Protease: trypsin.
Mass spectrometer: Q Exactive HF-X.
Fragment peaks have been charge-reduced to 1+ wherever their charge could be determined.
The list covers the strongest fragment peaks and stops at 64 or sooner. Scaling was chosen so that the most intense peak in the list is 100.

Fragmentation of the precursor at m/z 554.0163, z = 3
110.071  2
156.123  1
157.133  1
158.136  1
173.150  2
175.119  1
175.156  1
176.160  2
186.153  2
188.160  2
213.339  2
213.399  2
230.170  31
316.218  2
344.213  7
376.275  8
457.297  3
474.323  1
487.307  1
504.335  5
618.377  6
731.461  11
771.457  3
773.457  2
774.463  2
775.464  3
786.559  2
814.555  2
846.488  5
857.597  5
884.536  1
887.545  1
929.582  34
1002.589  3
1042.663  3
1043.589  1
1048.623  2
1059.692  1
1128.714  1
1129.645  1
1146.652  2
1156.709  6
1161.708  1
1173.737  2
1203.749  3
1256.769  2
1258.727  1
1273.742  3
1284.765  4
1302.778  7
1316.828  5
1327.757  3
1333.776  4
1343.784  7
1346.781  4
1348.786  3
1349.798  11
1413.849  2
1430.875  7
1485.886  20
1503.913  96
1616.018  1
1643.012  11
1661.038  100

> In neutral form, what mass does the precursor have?
1659.027 Da, obtained as 3 × (m/z − 1.00728).

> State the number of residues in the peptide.
Residues: 8.

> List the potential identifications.
[TMT6plex]-NLK[TMT6plex]DLNQK[TMT6plex]
Match confidence: firm, 99%
Other candidates: none found

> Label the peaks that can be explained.
230.170 intact tag | 316.218 a1 | 344.213 b1 | 376.275 y1 | 457.297 b2 | 487.307 y2-NH3 | 504.335 y2 | 618.377 y3 | 731.461 y4 | 786.559 a3 | 814.555 b3 | 846.488 y5 | 929.582 b4 | 1042.663 b5 | 1128.714 a6 | 1156.709 b6 | 1203.749 y6 | 1256.769 a7 | 1284.765 b7 | 1316.828 y7